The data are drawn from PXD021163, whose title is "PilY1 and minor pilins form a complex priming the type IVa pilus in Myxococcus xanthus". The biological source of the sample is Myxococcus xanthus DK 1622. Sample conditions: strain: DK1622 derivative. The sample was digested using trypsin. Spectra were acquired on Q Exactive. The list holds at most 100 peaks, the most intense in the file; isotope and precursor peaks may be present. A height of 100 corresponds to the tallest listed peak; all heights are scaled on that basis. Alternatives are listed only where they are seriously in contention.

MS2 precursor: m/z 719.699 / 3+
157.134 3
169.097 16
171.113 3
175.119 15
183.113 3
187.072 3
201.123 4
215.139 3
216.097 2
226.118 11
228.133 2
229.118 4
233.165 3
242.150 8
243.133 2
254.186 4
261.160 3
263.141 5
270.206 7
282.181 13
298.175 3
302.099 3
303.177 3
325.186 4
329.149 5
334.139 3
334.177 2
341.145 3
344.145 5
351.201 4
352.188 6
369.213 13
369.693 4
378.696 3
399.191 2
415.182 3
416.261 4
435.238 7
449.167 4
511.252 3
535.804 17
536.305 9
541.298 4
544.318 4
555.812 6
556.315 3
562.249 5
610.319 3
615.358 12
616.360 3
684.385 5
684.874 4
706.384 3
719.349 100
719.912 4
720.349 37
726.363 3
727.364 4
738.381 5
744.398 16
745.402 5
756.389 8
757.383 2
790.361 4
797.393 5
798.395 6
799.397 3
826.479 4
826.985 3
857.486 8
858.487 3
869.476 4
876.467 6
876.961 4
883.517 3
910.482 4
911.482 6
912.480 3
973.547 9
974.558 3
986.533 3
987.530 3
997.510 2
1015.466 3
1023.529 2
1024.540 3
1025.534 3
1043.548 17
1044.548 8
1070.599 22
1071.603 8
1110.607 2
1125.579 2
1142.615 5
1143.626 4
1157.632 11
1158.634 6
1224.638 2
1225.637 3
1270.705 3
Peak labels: 175.119 = y1 +R, 303.177 = y2 +Q, 416.261 = y3 +L, 544.318 = y4 +Q, 615.358 = y5 +A, 744.398 = y6 +E, 857.486 = y7 +I, 986.533 = y8 +E, 1043.548 = y9 +G, 1142.615 = y10 +V, 229.118 = b2 +LD, 344.145 = b3 +D, 415.182 = b4 +A, 562.249 = b5 +F, 790.361 = b7 +LD, 1015.466 = b9 +PQ, 727.364 = y6-NH3, 1125.579 = y10-NH3, 201.123 = a2, 302.099 = internal DDA, 325.186 = internal PQV, 334.139 = internal DAF, 341.145 = internal DPQ, 449.167 = internal DDAF, 511.252 = internal PQVGE, 616.360 = y5 isotope, 745.402 = y6 isotope, 858.487 = y7 isotope, 987.530 = y8 isotope, 1044.548 = y9 isotope, 1143.626 = y10 isotope
Best match: LDDAFLDPQVGEIEAQLQR - 99%
Calculated monoisotopic mass: 2156.0750 Da | Intensity explained: 26% | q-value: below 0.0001 | Protein: Uncharacterized protein (MXAN_3723, Q1D615) | Location: 57-75 | Measured neutral mass: 2156.075 Da | Stretches of unproven order: L1-D2, L6-D7, P8-Q9